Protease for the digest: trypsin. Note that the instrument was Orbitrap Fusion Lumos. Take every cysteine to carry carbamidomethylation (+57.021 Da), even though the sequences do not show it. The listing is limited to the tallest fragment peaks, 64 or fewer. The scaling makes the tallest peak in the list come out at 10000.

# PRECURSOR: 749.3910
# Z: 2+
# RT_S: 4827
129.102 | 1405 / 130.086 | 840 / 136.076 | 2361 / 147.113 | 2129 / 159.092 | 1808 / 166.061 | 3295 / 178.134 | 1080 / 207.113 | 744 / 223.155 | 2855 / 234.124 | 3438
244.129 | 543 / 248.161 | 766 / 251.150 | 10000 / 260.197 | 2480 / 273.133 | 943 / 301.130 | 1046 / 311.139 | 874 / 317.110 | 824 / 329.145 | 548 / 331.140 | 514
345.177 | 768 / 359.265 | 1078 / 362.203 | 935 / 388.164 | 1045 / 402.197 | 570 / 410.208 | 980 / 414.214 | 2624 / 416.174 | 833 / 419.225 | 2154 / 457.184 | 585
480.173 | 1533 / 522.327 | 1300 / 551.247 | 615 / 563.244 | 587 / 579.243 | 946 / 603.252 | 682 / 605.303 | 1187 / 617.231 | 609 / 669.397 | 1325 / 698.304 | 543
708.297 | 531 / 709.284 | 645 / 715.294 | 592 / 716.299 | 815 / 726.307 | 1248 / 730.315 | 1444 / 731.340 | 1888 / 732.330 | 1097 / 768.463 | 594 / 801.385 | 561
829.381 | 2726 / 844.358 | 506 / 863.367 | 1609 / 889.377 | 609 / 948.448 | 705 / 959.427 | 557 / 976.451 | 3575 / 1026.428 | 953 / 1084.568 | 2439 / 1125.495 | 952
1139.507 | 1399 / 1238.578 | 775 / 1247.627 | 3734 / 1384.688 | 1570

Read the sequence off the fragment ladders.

A neutral mass of 1496.767 Da follows from the precursor at m/z 749.3910 with charge 2+.

The y ions, taken from the C-terminus, build up from water plus a proton (19.018):
y1 147.113: +128.095 = K
y2 260.197: +113.084 = L/I
y3 359.265: +99.068 = V
y4 522.327: +163.062 = Y
y5 669.397: +147.070 = F
y6 768.463: +99.066 = V
y(n) 1084.568: +316.105 = an open gap
y(n) 1247.627: +163.059 = Y
y(n) 1384.688: +137.061 = H
The gap from the last y ion to the whole peptide (MH+) is 113.09, which corresponds to L/I

b ladder, read from the N-terminal end, beginning with a proton (1.007):
b2 251.150: +250.143 = possibly H + L/I (order not shown)
b3 414.214: +163.064 = Y
b(n) 730.315: +316.101 = an open gap
b(n) 829.381: +99.066 = V
b(n) 976.451: +147.070 = F
b(n) 1139.507: +163.056 = Y
b(n) 1238.578: +99.071 = V
Spacing between the final b ion and MH+ minus water: 241.19 = possibly K + L/I (order not shown)

What the steps support is LHY{316.101}VFYVLK; they leave the rest open. L stands for leucine or isoleucine, which have the same mass.

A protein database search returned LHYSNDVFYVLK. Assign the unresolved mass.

316.101: SND, 316.102 by calculation
Whole peptide: calculated 1496.766 Da, measured 1496.767.

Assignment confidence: 99%
What each peak is: 147.11 (y1); 260.20 (y2); 359.27 (y3); 522.33 (y4); 669.40 (y5); 768.46 (y6); 1084.57 (y9); 1247.63 (y10); 1384.69 (y11); 251.15 (b2); 414.21 (b3); 730.32 (b6); 829.38 (b7); 976.45 (b8); 1139.51 (b9); 1238.58 (b10); 129.10 (y1-H2O); 130.09 (y1-NH3); 959.43 (b8-NH3); 223.16 (a2); 801.39 (a7); 273.13 (internal HY-CO); 301.13 (internal HY); 311.14 (internal FY); 317.11 (internal SND); 329.15 (internal NDV); 388.16 (internal HYS); 410.21 (internal VFY); 416.17 (internal SNDV); 480.17 (internal YSND); 136.08 (imm(Y))